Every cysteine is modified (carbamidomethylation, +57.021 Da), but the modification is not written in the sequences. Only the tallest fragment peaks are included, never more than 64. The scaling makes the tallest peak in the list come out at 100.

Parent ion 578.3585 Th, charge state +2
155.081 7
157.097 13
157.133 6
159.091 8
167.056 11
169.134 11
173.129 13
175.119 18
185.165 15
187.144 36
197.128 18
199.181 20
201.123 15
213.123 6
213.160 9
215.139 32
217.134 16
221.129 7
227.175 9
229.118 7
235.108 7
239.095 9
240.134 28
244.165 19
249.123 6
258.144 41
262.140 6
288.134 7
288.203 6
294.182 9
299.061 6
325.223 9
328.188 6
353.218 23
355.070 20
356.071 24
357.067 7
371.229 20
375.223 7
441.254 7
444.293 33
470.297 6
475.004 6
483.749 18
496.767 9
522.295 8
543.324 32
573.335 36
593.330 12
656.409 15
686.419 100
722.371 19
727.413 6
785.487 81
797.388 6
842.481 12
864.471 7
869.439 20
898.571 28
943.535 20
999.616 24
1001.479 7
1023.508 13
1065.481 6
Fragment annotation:
ion	m/z
y1	175.119
y2	288.203
y4	444.293
y5	573.335
y6	686.419
y7	785.487
y8	898.571
y9	999.616
b2	157.097
b3	258.144
b4	371.229
b5	470.297
b3-H2O	240.134
b4-H2O	353.218
int(VT-CO)	173.129
int(LV-CO)	185.165
int(TL-CO)	187.144
int(TL-H2O)	197.128
int(VT)	201.123
int(LV)	213.160
int(TL)	215.139
Possible peptides:
1) GVTLVIEGVLR [near certain, 99%]
Molecular formula: C52H94N14O15
Precursor mass error: +0.1 ppm
Share of listed intensity explained: 56%
Protein's organism: Aquifex aeolicus
Observed mass: 1154.702 Da
Stretches of unproven order: G1-V2, G8-V9

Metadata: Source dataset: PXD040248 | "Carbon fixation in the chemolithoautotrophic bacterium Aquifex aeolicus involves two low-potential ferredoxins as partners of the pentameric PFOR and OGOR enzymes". The sample comes from Aquifex aeolicus. Recorded for this sample: strain: VF5; material: cells; medium: SME mineral medium with thiosulfate under H2/CO2; time: late exponential phase; extract: total protein extract (5% SDS), S-Trap digestion. The protease used was trypsin. Acquisition: HCD on Q Exactive.